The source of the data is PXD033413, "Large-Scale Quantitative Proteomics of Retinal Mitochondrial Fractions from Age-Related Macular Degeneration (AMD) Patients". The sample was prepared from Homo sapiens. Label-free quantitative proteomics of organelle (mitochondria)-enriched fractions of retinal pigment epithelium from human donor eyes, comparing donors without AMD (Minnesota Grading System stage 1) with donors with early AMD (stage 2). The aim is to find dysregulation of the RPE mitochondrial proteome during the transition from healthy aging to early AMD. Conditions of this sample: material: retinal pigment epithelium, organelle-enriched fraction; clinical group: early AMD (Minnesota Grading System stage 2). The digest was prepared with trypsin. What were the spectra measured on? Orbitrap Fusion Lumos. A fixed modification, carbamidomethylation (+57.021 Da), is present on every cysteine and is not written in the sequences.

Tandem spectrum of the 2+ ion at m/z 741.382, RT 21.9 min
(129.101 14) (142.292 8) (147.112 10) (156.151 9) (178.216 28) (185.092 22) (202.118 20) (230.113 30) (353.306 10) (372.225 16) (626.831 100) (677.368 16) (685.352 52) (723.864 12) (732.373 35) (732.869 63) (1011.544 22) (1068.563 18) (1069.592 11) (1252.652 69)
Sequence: QTPSGPTKPSEGPAK
Probability: 0.90
Modified residues: none
Monoisotopic mass: 1480.7522 Da
Intensity explained: 84%
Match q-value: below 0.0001
Protein match: Leiomodin-1 (LMOD1, P29536)
Protein positions: 294-308
Protein's organism: Homo sapiens
Measured neutral mass: 1480.749 Da
Residues the ladder does not order: Q1-T2, P3-S4, P6-K8, P9-E11, G12-A14
Ions assigned: 129.101: y1-18, 147.112: y1, 185.092: PS internal, 202.118: a2, 230.113: b2, 372.225: y4, 626.831: y13^2, 685.352: y7, 732.373: precursor-18^2, 732.869: precursor-17^2, 1011.544: y10, 1068.563: y11, 1252.652: y13